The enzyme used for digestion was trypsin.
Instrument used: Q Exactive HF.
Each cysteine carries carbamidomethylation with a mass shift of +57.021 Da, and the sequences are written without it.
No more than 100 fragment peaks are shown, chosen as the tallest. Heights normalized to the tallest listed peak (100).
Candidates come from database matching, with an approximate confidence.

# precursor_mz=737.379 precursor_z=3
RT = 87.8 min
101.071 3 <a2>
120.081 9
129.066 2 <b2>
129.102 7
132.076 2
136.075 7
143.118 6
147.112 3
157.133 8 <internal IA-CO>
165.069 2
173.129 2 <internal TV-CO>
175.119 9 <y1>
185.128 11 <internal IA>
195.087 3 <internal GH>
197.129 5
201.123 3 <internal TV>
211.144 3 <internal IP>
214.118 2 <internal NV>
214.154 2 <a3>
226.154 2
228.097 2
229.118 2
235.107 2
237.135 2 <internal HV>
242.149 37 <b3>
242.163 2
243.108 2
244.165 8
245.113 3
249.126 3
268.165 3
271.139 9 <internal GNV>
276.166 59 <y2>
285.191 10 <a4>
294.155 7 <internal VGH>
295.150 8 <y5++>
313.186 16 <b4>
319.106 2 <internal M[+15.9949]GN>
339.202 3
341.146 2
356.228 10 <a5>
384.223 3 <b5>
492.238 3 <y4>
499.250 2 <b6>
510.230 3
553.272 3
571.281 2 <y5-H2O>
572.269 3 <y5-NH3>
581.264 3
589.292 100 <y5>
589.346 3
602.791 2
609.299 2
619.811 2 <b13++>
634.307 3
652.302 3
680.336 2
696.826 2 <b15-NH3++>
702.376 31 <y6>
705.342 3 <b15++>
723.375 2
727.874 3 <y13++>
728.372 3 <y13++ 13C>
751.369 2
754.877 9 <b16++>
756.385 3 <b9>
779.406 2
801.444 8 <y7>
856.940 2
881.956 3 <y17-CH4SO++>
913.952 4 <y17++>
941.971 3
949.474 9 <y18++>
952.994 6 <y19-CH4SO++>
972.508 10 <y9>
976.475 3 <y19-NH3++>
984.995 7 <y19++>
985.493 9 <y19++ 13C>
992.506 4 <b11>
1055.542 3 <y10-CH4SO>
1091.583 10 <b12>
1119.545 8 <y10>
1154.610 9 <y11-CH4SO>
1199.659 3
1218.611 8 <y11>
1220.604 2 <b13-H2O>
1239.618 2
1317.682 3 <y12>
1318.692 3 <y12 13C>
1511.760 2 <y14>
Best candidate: AGIAADTVGHVVM[+15.9949]GNVIPTDTR
Posterior probability: 99%
PTMs: oxidation on M13
Calculated monoisotopic mass: 2209.1161 Da
Share of listed intensity explained: 81%
Neutral mass: 2209.115 Da
Order taken from the database: A1-G2, T7-V8, G14-N15, T19-D20